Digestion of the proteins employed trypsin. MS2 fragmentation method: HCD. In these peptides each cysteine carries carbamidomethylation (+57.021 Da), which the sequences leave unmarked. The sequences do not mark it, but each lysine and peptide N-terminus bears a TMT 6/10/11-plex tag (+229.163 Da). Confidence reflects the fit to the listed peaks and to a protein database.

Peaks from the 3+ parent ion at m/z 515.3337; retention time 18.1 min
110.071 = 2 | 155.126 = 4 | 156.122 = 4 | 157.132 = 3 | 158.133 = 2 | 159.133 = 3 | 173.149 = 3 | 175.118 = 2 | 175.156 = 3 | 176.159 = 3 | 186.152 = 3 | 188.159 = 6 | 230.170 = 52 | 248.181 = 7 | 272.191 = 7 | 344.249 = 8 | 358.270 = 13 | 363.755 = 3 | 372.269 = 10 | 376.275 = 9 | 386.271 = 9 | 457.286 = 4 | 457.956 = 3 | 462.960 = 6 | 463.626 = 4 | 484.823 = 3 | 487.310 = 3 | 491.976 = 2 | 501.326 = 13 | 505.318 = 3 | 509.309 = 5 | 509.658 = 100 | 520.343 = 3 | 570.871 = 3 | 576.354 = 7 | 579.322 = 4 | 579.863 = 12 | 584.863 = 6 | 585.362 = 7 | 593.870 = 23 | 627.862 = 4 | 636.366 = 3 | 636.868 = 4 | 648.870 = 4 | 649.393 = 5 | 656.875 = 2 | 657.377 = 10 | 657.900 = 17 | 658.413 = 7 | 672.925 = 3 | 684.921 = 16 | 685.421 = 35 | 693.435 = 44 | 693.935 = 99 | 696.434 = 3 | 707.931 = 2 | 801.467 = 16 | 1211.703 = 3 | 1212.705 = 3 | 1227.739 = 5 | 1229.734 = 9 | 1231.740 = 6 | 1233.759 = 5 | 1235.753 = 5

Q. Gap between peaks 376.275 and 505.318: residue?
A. Observed 129.043, residue mass 129.043, matched to glutamate (E).

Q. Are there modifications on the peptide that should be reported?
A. Modifications to report: none.

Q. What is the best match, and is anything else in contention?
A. RKPQAEK (prob. 0.95)

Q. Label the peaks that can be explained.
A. tag ion = 230.170, b2-NH3++ = 363.755, b2++ = 372.269, y1 = 376.275, b1 = 386.271, b4++ = 484.823, y2-H2O = 487.310, y2 = 505.318, precursor-NH3+++ = 509.658, b5++ = 520.343, y3 = 576.354, y6++ = 579.863, b6++ = 584.863, b6++ isotope = 585.362, y5 = 801.467